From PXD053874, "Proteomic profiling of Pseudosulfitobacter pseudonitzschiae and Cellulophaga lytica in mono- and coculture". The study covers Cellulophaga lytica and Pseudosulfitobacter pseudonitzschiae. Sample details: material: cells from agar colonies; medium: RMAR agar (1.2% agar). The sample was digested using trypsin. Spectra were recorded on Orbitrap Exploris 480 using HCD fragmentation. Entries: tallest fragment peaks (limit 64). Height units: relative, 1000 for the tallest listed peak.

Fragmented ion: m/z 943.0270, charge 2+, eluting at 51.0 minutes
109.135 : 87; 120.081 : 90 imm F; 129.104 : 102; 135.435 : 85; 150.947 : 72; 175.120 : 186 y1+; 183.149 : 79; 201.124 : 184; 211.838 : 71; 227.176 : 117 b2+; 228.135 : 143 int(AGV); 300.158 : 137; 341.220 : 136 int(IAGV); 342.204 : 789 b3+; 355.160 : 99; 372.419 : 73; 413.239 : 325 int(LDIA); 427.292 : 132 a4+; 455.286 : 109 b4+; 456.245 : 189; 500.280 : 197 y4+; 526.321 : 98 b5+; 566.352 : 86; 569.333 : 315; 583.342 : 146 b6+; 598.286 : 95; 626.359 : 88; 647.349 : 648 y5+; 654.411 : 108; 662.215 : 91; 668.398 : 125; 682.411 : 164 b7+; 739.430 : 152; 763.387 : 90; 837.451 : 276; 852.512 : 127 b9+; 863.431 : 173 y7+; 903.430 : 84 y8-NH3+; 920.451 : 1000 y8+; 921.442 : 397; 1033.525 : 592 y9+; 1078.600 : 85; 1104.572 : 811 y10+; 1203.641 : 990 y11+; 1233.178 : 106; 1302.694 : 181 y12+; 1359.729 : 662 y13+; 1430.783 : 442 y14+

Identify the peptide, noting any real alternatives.
LLDIAGVVALGTDFPVER
Confidence: 0.99

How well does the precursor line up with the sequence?
Computed m/z 943.0251, giving +2.0 ppm error.